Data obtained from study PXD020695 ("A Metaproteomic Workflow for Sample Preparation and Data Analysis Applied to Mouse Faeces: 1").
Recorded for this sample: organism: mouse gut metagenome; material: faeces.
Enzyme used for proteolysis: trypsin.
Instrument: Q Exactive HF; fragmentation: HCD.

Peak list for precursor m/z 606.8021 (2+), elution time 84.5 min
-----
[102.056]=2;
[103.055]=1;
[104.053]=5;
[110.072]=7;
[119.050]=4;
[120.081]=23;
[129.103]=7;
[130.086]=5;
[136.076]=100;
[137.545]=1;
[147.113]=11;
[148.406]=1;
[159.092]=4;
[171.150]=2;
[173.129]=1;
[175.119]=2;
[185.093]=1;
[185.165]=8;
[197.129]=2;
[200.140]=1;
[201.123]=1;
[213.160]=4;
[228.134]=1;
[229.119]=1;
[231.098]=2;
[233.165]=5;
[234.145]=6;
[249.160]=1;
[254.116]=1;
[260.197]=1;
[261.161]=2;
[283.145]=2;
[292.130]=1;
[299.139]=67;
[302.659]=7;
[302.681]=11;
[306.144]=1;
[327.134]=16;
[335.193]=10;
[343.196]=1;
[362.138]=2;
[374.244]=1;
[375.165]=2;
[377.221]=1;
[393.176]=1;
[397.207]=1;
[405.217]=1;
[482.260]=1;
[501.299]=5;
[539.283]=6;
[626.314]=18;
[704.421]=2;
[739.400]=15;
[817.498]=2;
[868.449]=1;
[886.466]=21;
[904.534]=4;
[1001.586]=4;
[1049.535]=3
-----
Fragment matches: 147.113 (y1 +K), 234.145 (y2 +S), 335.193 (y3 +T), 482.260 (y4 +F), 539.283 (y5 +G), 626.314 (y6 +S), 739.400 (y7 +L), 886.466 (y8 +F), 1049.535 (y9 +Y), 327.134 (b2 +YY), 129.103 (y1-H2O), 130.086 (y1-NH3), 868.449 (y8-H2O), 299.139 (a2), 173.129 (int LS-CO), 201.123 (int LS), 233.165 (int FL-CO), 261.161 (int FL), 292.130 (int SGF), 306.144 (int GFT), 393.176 (int SGFT), 120.081 (imm F), 136.076 (imm Y)
First choice: YYFLSGFTSK
Estimated probability: 99%
PTMs: none
Molecular formula: C60H81N11O16
Share of listed intensity explained: 77%
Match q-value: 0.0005
Neutral mass: 1211.590 Da
Order not fixed by the main ion series: none